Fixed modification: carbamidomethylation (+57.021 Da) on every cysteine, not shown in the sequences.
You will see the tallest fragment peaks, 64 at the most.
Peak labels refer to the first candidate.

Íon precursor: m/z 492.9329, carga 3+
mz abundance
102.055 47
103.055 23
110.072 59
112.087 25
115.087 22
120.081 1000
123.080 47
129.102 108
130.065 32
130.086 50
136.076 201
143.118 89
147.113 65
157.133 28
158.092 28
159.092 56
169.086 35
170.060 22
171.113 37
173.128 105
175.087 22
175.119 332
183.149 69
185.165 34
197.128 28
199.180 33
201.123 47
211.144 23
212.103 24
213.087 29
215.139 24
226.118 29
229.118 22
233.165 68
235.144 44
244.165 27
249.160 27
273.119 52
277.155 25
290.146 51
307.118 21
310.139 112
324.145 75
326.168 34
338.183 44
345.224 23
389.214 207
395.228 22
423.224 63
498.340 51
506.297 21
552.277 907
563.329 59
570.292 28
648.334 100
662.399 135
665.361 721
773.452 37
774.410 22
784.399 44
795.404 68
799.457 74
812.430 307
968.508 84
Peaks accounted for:
175.119,y1 +R
290.146,y2 +D
389.214,y3 +V
552.277,b5
665.361,b6 +I
812.430,b7 +F
158.092,y1-NH3
273.119,y2-NH3
226.118,b2-NH3
648.334,b6-NH3
795.404,b7-NH3
201.123,int. DI-CO
212.103,int. NP
213.087,int. PD
229.118,int. DI
249.160,int. LY-CO
277.155,int. LY
310.139,int. PPD
326.168,int. PDI
423.224,int. PPDI
570.292,int. PPDIF
112.087,immonium R-NH3
120.081,immonium F
136.076,immonium Y
Rank 1: KNPPDIFLYVDR
Probability: 99%
Mods: none
Theoretical neutral mass: 1475.7773 Da
Precursor mass error: -0.3 ppm
Bonds covered: 6 of 11
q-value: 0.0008
Neutral mass: 1475.777 Da
Residues the ladder does not order: K1-D5, L8-Y9

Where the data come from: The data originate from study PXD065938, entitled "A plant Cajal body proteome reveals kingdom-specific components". The analysed material came from Nicotiana benthamiana. Sample details: material: leaf; extract: streptavidin-enriched biotinylated proteins; treatment: biotin labelling; method: Q Exactive HF, top7; pooled peak list. Protease used: trypsin. Where isotope peaks gave a fragment's charge, it was converted to its singly charged m/z.